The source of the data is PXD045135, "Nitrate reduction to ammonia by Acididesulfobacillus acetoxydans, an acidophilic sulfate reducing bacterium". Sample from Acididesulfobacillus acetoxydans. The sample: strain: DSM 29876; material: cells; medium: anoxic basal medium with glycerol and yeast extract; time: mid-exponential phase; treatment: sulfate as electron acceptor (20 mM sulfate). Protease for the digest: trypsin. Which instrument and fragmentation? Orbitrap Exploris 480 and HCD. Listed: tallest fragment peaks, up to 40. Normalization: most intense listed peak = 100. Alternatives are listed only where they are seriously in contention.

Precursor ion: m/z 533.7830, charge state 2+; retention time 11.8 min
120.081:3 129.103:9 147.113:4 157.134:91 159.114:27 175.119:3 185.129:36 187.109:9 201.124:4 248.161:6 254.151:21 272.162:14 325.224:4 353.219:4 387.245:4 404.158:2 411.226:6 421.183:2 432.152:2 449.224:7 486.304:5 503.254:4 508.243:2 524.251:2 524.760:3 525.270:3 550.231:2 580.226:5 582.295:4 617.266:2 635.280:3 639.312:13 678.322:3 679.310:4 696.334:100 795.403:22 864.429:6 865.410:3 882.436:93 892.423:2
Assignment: AISVGGGNYTK, 99%
Modified residues: none | Elemental formula: C46H75N13O16 | Error: +5.6 ppm | Intensity explained: 90% | Bonds covered: 9 of 10 | Neutral mass: 1065.551 Da | Order not fixed by the main ion series: A1-I2
Annotation:
147.113: y1+
248.161: y2+
411.226: y3+
525.270: y4+
582.295: y5+
639.312: y6+
696.334: y7+
795.403: y8+
882.436: y9+
185.129: b2+
272.162: b3+
129.103: y1-H2O+
508.243: y4-NH3+
678.322: y7-H2O+
679.310: y7-NH3+
864.429: y9-H2O+
865.410: y9-NH3+
254.151: b3-H2O+
353.219: b4-H2O+
157.134: a2+
159.114: int. SV-CO
187.109: int. SV
201.124: int. IS